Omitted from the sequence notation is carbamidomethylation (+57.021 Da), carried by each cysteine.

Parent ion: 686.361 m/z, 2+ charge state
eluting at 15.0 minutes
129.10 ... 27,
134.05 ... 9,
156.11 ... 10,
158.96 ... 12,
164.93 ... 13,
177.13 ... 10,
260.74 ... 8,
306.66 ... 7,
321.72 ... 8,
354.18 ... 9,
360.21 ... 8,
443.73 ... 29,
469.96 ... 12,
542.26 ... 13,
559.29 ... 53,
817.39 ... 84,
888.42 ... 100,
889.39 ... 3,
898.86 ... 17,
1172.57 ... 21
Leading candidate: KAGNLAGQGGNAGTR
Chance of being right: 0.60
Alternatives: none close
Matched peaks: 817.39 is y9; 888.42 is y10; 1172.57 is y13; 354.18 is b4-17

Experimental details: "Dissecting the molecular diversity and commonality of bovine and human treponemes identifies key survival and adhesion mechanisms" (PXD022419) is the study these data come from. Conditions of this sample: material: cell pellet. Peptides were generated by digestion with trypsin. MS instrument: Q Exactive.